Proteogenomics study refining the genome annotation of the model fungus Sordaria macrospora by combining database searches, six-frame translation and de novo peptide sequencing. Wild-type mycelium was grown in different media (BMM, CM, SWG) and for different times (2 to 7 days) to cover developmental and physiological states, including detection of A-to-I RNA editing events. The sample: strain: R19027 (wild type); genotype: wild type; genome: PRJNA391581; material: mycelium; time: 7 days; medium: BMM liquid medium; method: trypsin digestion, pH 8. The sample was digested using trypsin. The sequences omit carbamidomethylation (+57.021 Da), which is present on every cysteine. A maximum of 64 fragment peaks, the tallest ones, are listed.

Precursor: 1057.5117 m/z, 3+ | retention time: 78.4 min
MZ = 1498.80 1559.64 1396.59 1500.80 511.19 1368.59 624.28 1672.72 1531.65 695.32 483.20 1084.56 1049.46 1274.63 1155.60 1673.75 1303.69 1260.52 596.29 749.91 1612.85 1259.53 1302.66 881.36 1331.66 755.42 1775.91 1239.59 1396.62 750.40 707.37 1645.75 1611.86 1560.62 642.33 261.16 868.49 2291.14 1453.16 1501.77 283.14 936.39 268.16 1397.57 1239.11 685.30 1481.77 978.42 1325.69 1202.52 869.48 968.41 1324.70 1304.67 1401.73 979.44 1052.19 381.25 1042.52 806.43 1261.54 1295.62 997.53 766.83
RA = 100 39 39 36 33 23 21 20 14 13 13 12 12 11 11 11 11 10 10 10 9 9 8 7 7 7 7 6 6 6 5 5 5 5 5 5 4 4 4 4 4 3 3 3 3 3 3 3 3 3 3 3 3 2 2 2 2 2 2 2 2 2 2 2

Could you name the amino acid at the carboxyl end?
Arginine (R)

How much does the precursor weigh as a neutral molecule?
Neutral mass: 3169.513 Da; formula: (m/z − 1.00728) × 3.

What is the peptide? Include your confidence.
[Gln->pyro-Glu]-QDFHIAGESYAGHYIPVFASEILSHKDR [99%]

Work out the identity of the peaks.
y5	642.33
y6	755.42
y7	868.49
y8	997.53
y9	1084.56
y10	1155.60
y11	1302.66
y12	1401.73
y13	1498.80
y13++	749.91
y14	1611.86
y14++	806.43
b4	511.19
b5	624.28
b6	695.32
b8	881.36
b9	968.41
b11	1202.52
b12	1259.53
b13	1396.59
b14	1559.64
b15	1672.72
y13-NH3	1481.77
a13	1368.59
a14	1531.65
y14 M+1	1612.85

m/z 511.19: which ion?
For m/z 511.19, the assignment is b4: the first 4 residues (QDFH), charge 1+.